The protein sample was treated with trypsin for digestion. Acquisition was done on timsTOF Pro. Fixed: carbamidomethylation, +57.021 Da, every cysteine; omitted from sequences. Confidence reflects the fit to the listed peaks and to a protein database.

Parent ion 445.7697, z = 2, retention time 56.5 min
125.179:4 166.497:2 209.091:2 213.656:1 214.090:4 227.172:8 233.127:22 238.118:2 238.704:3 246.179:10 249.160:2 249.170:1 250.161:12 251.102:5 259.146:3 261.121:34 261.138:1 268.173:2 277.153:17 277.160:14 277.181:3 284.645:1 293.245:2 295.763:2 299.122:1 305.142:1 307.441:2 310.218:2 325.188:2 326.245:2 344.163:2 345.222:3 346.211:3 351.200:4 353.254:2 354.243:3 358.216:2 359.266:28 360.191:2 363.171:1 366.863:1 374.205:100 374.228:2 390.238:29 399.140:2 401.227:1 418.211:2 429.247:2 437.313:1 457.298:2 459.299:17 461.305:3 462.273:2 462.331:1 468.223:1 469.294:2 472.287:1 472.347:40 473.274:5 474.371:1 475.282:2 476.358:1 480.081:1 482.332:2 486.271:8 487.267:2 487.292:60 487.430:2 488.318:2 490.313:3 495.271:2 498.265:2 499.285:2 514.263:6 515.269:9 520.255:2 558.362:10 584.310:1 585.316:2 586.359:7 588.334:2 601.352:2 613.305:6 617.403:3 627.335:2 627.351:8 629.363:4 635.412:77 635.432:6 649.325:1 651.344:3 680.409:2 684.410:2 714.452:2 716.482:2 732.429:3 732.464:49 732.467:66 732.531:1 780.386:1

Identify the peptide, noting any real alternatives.
GTPYILVK [99%]

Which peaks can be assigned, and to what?
mz,ion
246.179,y2
359.266,y3
472.347,y4
635.412,y5
732.467,y6
358.216,y6-NH3²⁺
238.118,b3-H2O
514.263,b5-H2O
627.351,b6-H2O
326.245,int(ILV)
374.205,int(PYI)
390.238,int(YIL)
487.292,int(PYIL)
586.359,int(PYILV)

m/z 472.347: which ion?
m/z 472.347 represents y4, namely the last 4 residues (ILVK), charge 1+.

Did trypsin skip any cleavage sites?
No site was missed.